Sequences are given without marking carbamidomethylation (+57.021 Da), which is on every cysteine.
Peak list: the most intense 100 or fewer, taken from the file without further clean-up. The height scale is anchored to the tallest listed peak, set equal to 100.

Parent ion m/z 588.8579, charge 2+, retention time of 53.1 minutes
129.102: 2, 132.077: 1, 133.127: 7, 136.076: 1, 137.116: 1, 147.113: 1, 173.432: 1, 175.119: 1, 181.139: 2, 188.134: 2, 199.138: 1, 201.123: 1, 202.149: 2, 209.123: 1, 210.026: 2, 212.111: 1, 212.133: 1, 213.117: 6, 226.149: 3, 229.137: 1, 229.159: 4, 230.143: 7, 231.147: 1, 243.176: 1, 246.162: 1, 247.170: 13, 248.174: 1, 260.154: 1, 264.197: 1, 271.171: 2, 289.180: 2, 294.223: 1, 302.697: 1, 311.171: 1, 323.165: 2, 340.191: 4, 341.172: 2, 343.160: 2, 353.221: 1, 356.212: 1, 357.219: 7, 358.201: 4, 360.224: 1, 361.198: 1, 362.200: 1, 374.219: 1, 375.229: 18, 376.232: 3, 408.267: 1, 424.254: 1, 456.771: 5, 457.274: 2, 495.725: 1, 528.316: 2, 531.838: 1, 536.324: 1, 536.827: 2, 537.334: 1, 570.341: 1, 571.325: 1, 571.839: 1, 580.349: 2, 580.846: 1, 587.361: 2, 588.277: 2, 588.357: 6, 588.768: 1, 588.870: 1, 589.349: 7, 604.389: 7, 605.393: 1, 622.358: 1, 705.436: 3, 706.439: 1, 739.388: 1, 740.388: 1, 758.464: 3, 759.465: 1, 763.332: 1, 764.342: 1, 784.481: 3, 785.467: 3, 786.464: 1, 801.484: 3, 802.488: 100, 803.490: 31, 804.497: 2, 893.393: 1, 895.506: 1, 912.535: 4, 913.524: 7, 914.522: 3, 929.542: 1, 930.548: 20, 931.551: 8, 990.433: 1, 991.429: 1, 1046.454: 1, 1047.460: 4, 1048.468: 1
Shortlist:
1. NK[Label:2H(4)]QPTPVNIR[Label:13C(6)]: confident
PTMs: a SILAC label on K2 and a heavy SILAC label on R10
Calculated monoisotopic mass: 1175.7020 Da
Error: -0.6 ppm
Matched intensity: 73%
Backbone bonds with an ion: 8 of 9
Protein: Chromatin target of PRMT1 protein (CHTOP, Q9Y3Y2)
Taxon: Homo sapiens
Measured neutral mass: 1175.701 Da
Stretches of unproven order: P6-V7
Peaks accounted for:
- y1+, 181.139
- b2-H2O+, 229.159
- b2-NH3+, 230.143
- b2-NH3+ isotope, 231.147
- b2+, 247.170
- b2+ isotope, 248.174
- y2+, 294.223
- y5++, 302.697
- internal PVN, 311.171
- y6++, 353.221
- b3-H2O+, 357.219
- b3-NH3+, 358.201
- b3+, 375.229
- b3+ isotope, 376.232
- y3+, 408.267
- internal PVNI, 424.254
- y8-H2O++, 456.771
- y8-H2O++ isotope, 457.274
- y9++, 531.838
- precursor-NH3++, 580.349
- precursor-NH3++ isotope, 580.846
- y5+, 604.389
- y5+ isotope, 605.393
- internal PTPVNI, 622.358
- y6+, 705.436
- y6+ isotope, 706.439
- y7-H2O+, 784.481
- y7-NH3+, 785.467
- y7-NH3+ isotope, 786.464
- y7+, 802.488
- y7+ isotope, 803.490
- y7+ 2nd isotope, 804.497
- y8-H2O+, 912.535
- y8-NH3+, 913.524
- y8-NH3+ isotope, 914.522
- y8+, 930.548
- y8+ isotope, 931.551

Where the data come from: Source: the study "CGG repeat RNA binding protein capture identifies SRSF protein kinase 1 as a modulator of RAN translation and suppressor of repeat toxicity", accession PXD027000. Sample species: Homo sapiens. Protease for the digest: trypsin. The spectra come from Orbitrap Fusion, and fragmentation was by HCD.